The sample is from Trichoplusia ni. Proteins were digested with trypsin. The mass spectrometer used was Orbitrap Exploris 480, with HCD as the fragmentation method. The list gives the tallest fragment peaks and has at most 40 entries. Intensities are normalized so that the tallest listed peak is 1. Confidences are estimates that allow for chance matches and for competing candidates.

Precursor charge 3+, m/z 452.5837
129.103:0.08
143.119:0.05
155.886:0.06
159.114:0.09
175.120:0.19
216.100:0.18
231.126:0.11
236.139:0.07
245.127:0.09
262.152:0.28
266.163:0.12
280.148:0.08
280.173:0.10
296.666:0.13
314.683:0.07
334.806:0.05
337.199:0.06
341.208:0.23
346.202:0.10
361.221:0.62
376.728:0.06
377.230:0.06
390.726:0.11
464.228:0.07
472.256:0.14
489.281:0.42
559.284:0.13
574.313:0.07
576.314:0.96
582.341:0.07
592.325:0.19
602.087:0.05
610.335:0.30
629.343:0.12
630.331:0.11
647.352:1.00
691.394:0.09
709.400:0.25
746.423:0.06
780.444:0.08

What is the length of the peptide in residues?
Length: 13 residues.

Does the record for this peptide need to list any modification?
No, nothing to report.

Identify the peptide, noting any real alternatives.
KHGLSSVASQVSR [0.99]

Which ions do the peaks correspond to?
y1 (175.120), y2 (262.152), y3 (361.221), y4 (489.281), y5 (576.314), y6 (647.352), y7 (746.423), b2 (266.163), b6 (610.335), b7 (709.400), b8 (780.444), b8++ (390.726), y2-NH3 (245.127), y4-NH3 (472.256), y4-H2O++ (236.139), y5-NH3 (559.284), y5-NH3++ (280.148), y6-H2O (629.343), y6-NH3 (630.331), b6-H2O (592.325), b6-H2O++ (296.666), b7-H2O (691.394), b7-H2O++ (346.202), a6 (582.341), internal-SQ (216.100)